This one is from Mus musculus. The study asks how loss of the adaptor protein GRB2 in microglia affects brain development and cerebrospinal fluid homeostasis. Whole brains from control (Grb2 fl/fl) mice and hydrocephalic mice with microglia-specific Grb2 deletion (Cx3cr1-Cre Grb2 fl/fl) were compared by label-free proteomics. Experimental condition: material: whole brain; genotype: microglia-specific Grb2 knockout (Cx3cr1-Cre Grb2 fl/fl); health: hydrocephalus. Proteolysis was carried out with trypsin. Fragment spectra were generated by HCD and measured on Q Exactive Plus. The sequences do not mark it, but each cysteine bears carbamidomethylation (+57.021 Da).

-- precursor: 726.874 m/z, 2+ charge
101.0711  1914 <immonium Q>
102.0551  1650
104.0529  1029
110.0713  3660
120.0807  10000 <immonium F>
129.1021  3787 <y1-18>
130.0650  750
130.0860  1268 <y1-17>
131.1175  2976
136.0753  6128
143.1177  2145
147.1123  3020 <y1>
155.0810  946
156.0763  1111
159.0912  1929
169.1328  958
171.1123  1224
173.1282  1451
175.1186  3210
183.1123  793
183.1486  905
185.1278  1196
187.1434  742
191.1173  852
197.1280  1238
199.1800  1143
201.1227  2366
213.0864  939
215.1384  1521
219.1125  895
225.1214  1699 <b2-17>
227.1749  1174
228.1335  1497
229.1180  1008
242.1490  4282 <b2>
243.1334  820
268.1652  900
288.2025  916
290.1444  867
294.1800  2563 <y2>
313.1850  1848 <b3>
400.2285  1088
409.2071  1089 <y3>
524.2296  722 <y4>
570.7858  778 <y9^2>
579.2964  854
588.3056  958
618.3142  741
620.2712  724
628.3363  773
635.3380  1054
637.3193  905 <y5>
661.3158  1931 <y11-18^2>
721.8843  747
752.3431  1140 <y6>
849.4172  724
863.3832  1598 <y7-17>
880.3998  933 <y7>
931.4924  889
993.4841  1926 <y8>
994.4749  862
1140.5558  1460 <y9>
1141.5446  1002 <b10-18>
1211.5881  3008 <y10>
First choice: LQAFLQDLDDFK
Confidence: 0.99
Molecular formula: C67H101N15O21; Calculated mass: 1451.7296 Da; Intensity explained: 45%; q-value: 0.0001; Organism: Mus musculus; Neutral mass: 1451.733 Da; Order not shown by the fragments: L1-Q2